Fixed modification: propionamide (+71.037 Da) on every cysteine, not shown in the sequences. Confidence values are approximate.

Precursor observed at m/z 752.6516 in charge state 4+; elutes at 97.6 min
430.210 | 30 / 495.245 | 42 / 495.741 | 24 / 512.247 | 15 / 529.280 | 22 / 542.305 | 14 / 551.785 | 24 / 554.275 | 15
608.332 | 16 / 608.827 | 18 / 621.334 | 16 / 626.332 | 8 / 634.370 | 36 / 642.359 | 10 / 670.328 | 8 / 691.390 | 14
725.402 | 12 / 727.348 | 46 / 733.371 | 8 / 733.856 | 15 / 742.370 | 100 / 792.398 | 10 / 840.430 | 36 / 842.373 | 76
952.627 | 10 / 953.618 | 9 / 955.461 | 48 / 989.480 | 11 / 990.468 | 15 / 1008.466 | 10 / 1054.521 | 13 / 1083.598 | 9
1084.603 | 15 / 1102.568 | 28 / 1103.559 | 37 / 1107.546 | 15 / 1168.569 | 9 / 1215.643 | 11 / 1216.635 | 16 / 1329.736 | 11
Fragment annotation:
670.33 → y7
727.35 → y8
634.37 → b6
691.39 → b7
990.47 → b10
495.74 → b10^2
1103.56 → b11
1216.64 → b12
608.83 → b12^2
1329.74 → b13
733.37 → y15-NH3^2
430.21 → int(PAFN)
529.28 → int(PAFNV)
626.33 → int(PVPAFN)
Proposed sequence: HIAQLAGN[-17.0265]SDLILPVPAFNVINGGSHAGNK (prob. 0.35)
Precursor neutral mass: 3006.577 Da

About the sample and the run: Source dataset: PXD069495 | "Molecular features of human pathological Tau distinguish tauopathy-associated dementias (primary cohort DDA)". The biological material was derived from Homo sapiens. Sample details: material: cerebral cortex; clinical group: chronic traumatic encephalopathy; extract: sarkosyl-insoluble fraction. The proteins underwent trypsin digestion. The data come from timsTOF Pro.